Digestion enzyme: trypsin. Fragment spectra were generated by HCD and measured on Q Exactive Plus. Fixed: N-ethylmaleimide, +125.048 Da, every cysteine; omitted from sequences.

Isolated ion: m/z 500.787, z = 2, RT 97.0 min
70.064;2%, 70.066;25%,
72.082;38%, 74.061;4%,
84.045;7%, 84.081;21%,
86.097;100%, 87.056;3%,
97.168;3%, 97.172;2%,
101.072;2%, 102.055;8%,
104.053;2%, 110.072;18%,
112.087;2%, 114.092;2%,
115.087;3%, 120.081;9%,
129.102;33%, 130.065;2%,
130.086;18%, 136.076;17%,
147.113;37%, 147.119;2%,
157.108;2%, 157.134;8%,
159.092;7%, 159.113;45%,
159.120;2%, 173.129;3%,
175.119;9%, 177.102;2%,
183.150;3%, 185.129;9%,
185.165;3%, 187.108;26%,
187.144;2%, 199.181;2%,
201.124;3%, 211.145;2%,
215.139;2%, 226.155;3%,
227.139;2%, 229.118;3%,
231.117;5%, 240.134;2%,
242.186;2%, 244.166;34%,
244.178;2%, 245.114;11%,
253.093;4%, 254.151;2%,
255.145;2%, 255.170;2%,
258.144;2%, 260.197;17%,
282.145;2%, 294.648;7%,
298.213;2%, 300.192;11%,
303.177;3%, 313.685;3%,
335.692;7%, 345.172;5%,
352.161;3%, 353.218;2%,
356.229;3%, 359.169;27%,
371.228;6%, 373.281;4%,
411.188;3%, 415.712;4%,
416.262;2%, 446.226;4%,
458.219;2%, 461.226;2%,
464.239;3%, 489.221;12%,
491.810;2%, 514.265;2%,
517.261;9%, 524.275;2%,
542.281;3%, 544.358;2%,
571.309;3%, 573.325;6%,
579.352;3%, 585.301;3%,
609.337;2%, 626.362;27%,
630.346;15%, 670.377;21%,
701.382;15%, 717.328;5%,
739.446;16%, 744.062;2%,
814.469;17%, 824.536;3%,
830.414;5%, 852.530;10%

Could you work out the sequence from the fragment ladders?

In neutral form, the 2+ precursor at m/z 500.787 has a mass of 999.559 Da.

y series, C-terminal end first, starting from the mass of water plus a proton (19.018):
y1 147.113: +128.095 = K
y2 244.166: +97.053 = P
y4 446.226: +202.060 = a gap, perhaps A + M, or D + S
y5 517.261: +71.035 = A
y6 630.346: +113.085 = L/I
y7 701.382: +71.036 = A
y8 814.469: +113.087 = L/I
The last y ion falls 186.10 short of MH+, which corresponds to a gap, perhaps W, or S + V

b series, read from the N-terminus, starting from a proton (1.007):
b2 187.108: +186.101 = a gap, perhaps S + V
b3 300.192: +113.084 = L/I
b4 371.228: +71.036 = A

What the steps support is (186.101 Da)LALA(202.060 Da)PK; they leave the rest open. I and L are not distinguished.

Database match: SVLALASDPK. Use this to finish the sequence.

186.101 Da is SV, whose residues add up to 186.100.
202.060 Da is SD, whose residues add up to 202.059.
Whole peptide: calculated 999.560 Da, measured 999.559.

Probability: 99%
Peak annotations: {"y1": 147.11, "y2": 244.17, "y4": 446.23, "y5": 517.26, "y6": 630.35, "y7": 701.38, "y8": 814.47, "b2": 187.11, "b3": 300.19, "b4": 371.23, "y1-H2O": 129.10, "y1-NH3": 130.09, "y2-H2O": 226.16, "y2-NH3": 227.14, "b4-H2O": 353.22, "a2": 159.11, "int(LA-CO)": 157.13, "int(LA)": 185.13, "int(LAL)": 298.21, "P immonium": 70.07, "V immonium": 72.08, "K-NH3 immonium": 84.08, "L/I immonium": 86.10}
Likely also present: HDVHVELPPSELK, charge 3, m/z 500.60; its peaks: b2 253.09, y2 260.20, b3 352.16, b4 489.22, y5 573.33, y6 670.38, b6 717.33, b7 830.41